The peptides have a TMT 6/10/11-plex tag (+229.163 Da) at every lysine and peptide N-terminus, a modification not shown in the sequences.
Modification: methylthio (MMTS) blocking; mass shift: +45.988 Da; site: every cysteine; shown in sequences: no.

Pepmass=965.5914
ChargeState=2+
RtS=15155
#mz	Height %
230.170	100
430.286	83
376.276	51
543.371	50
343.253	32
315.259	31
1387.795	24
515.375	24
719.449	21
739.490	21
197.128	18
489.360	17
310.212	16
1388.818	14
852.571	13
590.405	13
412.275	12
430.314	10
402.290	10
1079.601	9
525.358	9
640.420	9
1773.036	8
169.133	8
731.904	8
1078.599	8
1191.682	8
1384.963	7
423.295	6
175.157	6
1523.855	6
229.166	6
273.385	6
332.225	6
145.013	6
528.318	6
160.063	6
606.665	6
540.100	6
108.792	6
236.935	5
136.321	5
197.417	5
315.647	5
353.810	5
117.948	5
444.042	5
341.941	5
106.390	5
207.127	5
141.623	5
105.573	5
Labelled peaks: y_1 = 376.276, y_2 = 489.360, y_3 = 590.405, y_4 = 719.449, y_7 = 1078.599, y_8 = 1191.682, y_10 = 1387.795, b_1 = 343.253, b_2 = 430.286, b_3 = 543.371, b_4 = 640.420, b_5 = 739.490, b_6 = 852.571, b_2-H2O = 412.275, b_3-H2O = 525.358, a_1 = 315.259, a_2 = 402.290, a_3 = 515.375, int PV-CO = 169.133, int PV = 197.128, int LPV = 310.212, int LPVI = 423.295, intact tag = 230.170, y_7 iso1 = 1079.601
Match: ISLPVILMDETLK
Probability correct: 99%
Alternatives: none found
Mods: only the fixed ones
Calculated mass: 1929.1626 Da
Precursor mass error: +2.9 ppm
Backbone bonds with an ion: 10 of 12
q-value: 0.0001
Measured neutral mass: 1929.168 Da

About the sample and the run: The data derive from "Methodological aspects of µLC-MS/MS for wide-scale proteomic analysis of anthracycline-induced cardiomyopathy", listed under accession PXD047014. The specimen is from Oryctolagus cuniculus. Cleaved with trypsin. Instrument used: Q Exactive. Fragmentation used: HCD.